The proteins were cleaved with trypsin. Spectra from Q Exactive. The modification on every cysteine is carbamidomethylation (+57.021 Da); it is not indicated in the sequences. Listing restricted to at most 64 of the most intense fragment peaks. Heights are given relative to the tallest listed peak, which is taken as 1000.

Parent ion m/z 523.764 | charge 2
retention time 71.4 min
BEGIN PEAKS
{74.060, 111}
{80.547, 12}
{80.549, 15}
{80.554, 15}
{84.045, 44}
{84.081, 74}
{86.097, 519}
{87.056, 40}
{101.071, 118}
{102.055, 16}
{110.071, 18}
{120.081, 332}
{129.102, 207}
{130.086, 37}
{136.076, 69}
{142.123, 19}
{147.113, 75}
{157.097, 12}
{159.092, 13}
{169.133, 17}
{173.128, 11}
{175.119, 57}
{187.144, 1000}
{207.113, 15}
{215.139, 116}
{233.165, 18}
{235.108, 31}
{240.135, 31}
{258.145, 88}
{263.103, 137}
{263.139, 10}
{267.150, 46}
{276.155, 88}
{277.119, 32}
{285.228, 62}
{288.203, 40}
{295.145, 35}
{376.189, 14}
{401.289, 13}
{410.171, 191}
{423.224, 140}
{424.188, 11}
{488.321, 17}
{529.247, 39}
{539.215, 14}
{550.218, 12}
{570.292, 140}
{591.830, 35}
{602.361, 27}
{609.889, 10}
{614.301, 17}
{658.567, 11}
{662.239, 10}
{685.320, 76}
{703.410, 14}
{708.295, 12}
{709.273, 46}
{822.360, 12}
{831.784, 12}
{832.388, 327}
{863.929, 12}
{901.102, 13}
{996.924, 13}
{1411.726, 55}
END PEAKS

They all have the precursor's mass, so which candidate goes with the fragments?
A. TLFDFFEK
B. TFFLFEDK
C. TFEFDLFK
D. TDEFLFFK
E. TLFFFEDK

A, which is TLFDFFEK. b and y ion matches: 7 for A, 1 for B, 1 for C, 1 for D and 4 for E.

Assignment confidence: firm
Assignments:
- y1, 147.11
- y2, 276.16
- y3, 423.22
- y4, 570.29
- y5, 685.32
- y6, 832.39
- b2, 215.14
- y1-H2O, 129.10
- y1-NH3, 130.09
- y2-H2O, 258.15
- a1, 74.06
- a2, 187.14
- int. FD-CO, 235.11
- int. FD, 263.10
- int. FF-CO, 267.15
- int. FE, 277.12
- int. FF, 295.15
- int. LFD, 376.19
- int. FDF, 410.17
- int. FFE, 424.19
- int. DFFE, 539.22
- Imm-E-H2O, 84.05
- Imm-K-NH3, 84.08
- Imm-L/I, 86.10
- Imm-E, 102.06
- Imm-F, 120.08